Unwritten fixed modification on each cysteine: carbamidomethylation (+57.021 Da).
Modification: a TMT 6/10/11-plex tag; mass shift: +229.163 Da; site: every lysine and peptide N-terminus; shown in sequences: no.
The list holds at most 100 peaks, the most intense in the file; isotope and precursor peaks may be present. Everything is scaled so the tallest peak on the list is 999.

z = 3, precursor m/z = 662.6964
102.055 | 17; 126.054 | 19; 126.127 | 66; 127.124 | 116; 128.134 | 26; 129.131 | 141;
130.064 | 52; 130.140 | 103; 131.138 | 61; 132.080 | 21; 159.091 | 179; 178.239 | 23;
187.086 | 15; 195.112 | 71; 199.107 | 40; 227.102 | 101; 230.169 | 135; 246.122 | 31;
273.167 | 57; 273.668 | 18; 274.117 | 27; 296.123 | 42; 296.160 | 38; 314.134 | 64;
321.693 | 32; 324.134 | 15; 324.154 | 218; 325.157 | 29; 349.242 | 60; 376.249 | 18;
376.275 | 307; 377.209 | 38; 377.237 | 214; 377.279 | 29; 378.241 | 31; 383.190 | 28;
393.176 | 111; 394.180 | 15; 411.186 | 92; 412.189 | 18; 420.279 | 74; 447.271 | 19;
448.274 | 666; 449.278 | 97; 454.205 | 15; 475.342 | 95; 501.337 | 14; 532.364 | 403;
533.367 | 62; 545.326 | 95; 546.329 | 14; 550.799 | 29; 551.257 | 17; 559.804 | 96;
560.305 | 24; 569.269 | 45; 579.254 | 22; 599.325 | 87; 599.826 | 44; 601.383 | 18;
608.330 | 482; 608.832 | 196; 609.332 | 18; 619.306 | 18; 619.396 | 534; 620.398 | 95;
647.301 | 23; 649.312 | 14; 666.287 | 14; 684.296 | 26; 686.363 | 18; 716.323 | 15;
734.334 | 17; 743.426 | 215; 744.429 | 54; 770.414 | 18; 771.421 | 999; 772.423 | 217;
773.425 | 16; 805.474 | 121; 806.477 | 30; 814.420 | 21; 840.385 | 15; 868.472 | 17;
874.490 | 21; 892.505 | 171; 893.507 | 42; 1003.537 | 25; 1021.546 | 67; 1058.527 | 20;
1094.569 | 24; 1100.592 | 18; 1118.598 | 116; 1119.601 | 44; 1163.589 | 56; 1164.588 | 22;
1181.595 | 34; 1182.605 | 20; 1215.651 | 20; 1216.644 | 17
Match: FAPPEPPESWSGVK (confidence 99%)
Modified residues: only the fixed ones; Monoisotopic mass: 1985.0664 Da; Precursor mass error: +0.5 ppm; Intensity explained: 91%; Cleavages seen: 12 of 13; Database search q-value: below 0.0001; Organism: Felis catus; Observed mass: 1985.067 Da; Residues whose order the peaks leave open: P4-E5
Marked peaks:
771.421: b5
448.274: b2
619.396: y4
608.330: y9²⁺
532.364: y3
376.275: y1
324.154: internal PPE
772.423: b5 isotope
743.426: a5
377.237: b1
608.832: y9²⁺ isotope
159.091: Imm-W
892.505: y6
129.131: tag reporter
230.169: intact tag
805.474: y5
127.124: tag reporter
1118.598: y8
130.140: tag reporter
227.102: internal PE
449.278: b2 isotope
559.804: y8²⁺
545.326: b3
620.398: y4 isotope
475.342: y2
411.186: internal PPES
599.325: y9-H2O²⁺
420.279: a2
195.112: internal PP
1021.546: y7
126.127: tag reporter
314.134: internal PES
533.367: y3 isotope
131.138: tag reporter
349.242: a1
1163.589: b9-H2O
744.429: a5 isotope
599.826: y9-H2O²⁺ isotope
1119.601: y8 isotope
893.507: y6 isotope
296.123: internal PES-H2O
199.107: internal PE-CO
1181.595: b9
246.122: internal SW-CO
378.241: b1 isotope
806.477: y5 isotope
377.279: y1 isotope
325.157: internal PPE isotope
550.799: y8-H2O²⁺
274.117: internal SW
684.296: internal PPESWS
128.134: tag reporter
1003.537: y7-H2O
560.305: y8²⁺ isotope
1094.569: b8
647.301: internal PPEPPE
1164.588: b9-H2O isotope
874.490: y6-H2O
1182.605: b9 isotope
1215.651: y9
609.332: y9²⁺ 2nd isotope
1100.592: y8-H2O
412.189: internal PPES isotope
601.383: y4-H2O
868.472: b6
102.055: Imm-E
1216.644: y9 isotope
773.425: b5 2nd isotope
546.329: b3 isotope

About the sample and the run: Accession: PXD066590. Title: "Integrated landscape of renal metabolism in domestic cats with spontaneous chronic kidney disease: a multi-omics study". The sample is from Felis catus. The peptides come from proteins digested with trypsin. Note that the instrument was Orbitrap Fusion Lumos.